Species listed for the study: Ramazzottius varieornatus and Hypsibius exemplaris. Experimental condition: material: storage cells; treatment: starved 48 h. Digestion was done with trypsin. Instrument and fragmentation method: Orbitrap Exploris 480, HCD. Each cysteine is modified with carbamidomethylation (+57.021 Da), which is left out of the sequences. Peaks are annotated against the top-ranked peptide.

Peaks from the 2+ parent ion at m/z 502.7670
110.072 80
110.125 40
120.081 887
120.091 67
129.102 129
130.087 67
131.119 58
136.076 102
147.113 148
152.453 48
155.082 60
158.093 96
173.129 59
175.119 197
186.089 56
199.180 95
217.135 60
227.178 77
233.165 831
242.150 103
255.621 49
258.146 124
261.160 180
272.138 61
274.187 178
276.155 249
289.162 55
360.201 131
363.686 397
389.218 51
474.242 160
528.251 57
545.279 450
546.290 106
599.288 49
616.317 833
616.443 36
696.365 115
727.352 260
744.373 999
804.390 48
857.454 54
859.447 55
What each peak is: y1 (175.119), y2 (289.162), y3 (360.201), y4 (474.242), y5 (545.279), y6 (616.317), y7 (744.373), y8 (857.454), b2 (261.160), b3 (389.218), y1-NH3 (158.093), y2-NH3 (272.138), y5-NH3 (528.251), y6-NH3 (599.288), y7-NH3 (727.352), a2 (233.165), internal AN (186.089), internal LQ (242.150), F immonium (120.081)
ID: FLQAANANR
Posterior probability: 99%
Lower-ranked matches: nothing close
Molecular formula: C43H69N15O13
Calculated mass: 1003.5199 Da
Precursor error: -0.5 ppm
Cleavages seen: 8 of 8
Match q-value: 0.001
Organism: Ramazzottius varieornatus
Stretches of unproven order: none